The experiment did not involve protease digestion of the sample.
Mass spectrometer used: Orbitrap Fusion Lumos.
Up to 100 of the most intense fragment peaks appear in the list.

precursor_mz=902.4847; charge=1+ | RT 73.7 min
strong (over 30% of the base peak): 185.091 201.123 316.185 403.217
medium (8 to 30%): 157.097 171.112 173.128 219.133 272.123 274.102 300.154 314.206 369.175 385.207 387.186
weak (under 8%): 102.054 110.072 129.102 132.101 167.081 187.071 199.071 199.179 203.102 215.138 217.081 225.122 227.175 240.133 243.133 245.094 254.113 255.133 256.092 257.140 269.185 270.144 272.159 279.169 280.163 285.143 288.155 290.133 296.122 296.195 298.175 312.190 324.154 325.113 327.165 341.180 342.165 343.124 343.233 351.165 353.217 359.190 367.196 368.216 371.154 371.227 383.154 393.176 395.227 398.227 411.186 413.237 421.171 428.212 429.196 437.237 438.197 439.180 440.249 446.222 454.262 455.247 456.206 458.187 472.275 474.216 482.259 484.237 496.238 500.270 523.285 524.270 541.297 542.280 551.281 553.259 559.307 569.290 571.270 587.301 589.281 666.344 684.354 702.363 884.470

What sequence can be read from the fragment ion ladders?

In neutral form, the 1+ precursor at m/z 902.4847 has a mass of 901.477 Da.

y series, reading in from the C-terminus, initial value water plus a proton (19.018):
y1 132.101: +113.083 = L/I
y2 219.133: +87.032 = S
y3 316.185: +97.052 = P
y4 403.217: +87.032 = S
y 589.281: +186.064 = a mass that would fit W, or A + D, or E + G
y 702.363: +113.082 = L/I
From the last y ion to the intact peptide (MH+): 200.12 = a mass that would fit L/I + S, or T + V

b ions, from the N-terminus, starting at a proton (1.007):
b2 201.123: +200.116 = a mass that would fit L/I + S, or T + V
b3 314.206: +113.083 = L/I
b4 371.227: +57.021 = G
b5 500.270: +129.043 = E
b6 587.301: +87.031 = S
b7 684.354: +97.053 = P
Difference between MH+ less water and the last b ion: 200.12 = a mass that would fit L/I + S, or T + V

Partial sequence: [200.116 Da]LGESPSL. L is written for L/I.

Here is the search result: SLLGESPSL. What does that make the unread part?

200.116 Da is SL, whose residues add up to 200.116.
Peptide mass: 901.476 Da (calculated).

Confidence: very high
Peak identities: 132.101 is y1 | 219.133 is y2 | 316.185 is y3 | 403.217 is y4 | 589.281 is y6 | 702.363 is y7 | 201.123 is b2 | 314.206 is b3 | 371.227 is b4 | 500.270 is b5 | 587.301 is b6 | 684.354 is b7 | 298.175 is y3-H2O | 385.207 is y4-H2O | 571.270 is y6-H2O | 353.217 is b4-H2O | 482.259 is b5-H2O | 569.290 is b6-H2O | 666.344 is b7-H2O | 173.128 is a2 | 343.233 is a4 | 472.275 is a5 | 559.307 is a6 | 884.470 is precursor-H2O | 157.097 is internal-SP-CO | 167.081 is internal-SP-H2O | 171.112 is internal-LG | 185.091 is internal-SP | 187.071 is internal-GE | 199.071 is internal-ES-H2O | 199.179 is internal-LL-CO | 217.081 is internal-ES | 227.175 is internal-LL | 254.113 is internal-SPS-H2O | 256.092 is internal-GES-H2O | 272.123 is internal-SPS | 274.102 is internal-GES | 300.154 is internal-LGE | 371.154 is internal-GESP | 387.186 is internal-LGES | 413.237 is internal-LLGE | 102.054 is Imm-E